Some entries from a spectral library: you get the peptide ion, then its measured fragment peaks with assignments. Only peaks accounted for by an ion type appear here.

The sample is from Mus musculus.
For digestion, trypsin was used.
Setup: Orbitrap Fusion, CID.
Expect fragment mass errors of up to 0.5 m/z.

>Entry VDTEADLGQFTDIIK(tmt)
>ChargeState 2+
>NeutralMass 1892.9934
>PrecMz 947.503
# M/Z;norm. int.;annotation
376.4;999;y1
377.5;198;y1 iso1
489.5;699;y2
490.6;104;y2 iso1
516.3;77;b5
602.5;227;y3
603.6;117;y3 iso1
613.2;161;b6-H2O
631.3;159;b6
717.5;356;y4
718.5;182;y4 iso1
726.3;149;b7-H2O
744.4;424;b7
745.4;262;b7 iso1
783.3;74;b8-H2O
801.3;143;b8
818.4;589;y5
840.7;119;y13^2
938.7;487;precursor-H2O^2
965.5;590;y6
966.6;340;y6 iso1
1058.5;92;b10-H2O
1059.5;95;b10-NH3
1076.4;249;b10
1077.4;214;b10 iso1
1093.5;169;y7
1094.5;114;y7 iso1
1150.5;883;y8
1151.5;758;y8 iso1
1159.4;73;b11-H2O
1177.4;123;b11
1178.4;77;b11 iso1
1263.6;195;y9
1292.6;97;b12
1293.5;85;b12 iso1
1378.6;146;y10
1387.5;86;b13-H2O
1388.5;160;b13-NH3
1518.5;530;b14
1519.5;506;b14 iso1
//
Chance of being right: 99%

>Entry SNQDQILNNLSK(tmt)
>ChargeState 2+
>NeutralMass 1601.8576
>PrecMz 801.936
# M/Z;norm. int.;annotation
376.5;653;y1
463.4;785;y2
464.4;98;y2 iso1
555.2;45;b5-H2O
556.2;94;b5-NH3
558.4;41;y3-H2O
573.3;188;b5
576.5;332;y3
577.5;50;y3 iso1
668.4;129;b6-H2O
669.4;226;b6-NH3
670.4;41;b6-NH3 iso1
686.4;451;b6
687.6;92;b6 iso1
690.6;484;y4
692.4;124;y10-H2O^2
701.4;146;y10^2
781.5;108;b7-H2O
782.4;217;b7-NH3
793.4;999;precursor-H2O^2
804.5;374;y5
805.5;113;y5 iso1
917.6;968;y6
918.6;331;y6 iso1
1027.5;87;b9
1030.7;269;y7
//
Chance of being right: 99%